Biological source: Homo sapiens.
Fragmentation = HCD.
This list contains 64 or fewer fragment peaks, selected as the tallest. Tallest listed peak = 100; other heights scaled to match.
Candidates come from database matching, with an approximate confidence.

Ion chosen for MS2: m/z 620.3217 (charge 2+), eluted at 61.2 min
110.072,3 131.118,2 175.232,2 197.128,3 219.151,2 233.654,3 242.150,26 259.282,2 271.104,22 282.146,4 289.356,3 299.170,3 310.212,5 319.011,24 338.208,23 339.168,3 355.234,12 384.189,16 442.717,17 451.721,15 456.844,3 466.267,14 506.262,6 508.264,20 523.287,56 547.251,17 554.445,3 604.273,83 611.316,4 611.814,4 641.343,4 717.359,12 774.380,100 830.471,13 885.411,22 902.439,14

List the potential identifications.
[-17.0265]-QILQGLGYLHD
Confidence: 99%
Other candidates: none

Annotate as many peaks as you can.
110.072  H immonium
197.128  a2
242.150  LQ internal
271.104  y2
299.170  LQG internal
310.212  a3
338.208  b3
355.234  ILQ internal
384.189  y3
442.717  y8-H2O 2+
451.721  y8 2+
466.267  b4
506.262  b5-NH3
508.264  y9 2+
523.287  b5
547.251  y4
604.273  y5
611.316  parent-H2O 2+
611.814  parent-NH3 2+
717.359  y6
774.380  y7
885.411  y8-NH3
902.439  y8

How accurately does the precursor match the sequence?
Against the calculated m/z of 620.3220, the error is -0.6 ppm.

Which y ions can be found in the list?
y2, y3, y4, y5, y6, y7, y8 and y9.

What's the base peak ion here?
Peak m/z 774.380 -> y7: the last 7 residues (GLGYLHD), charge 1+.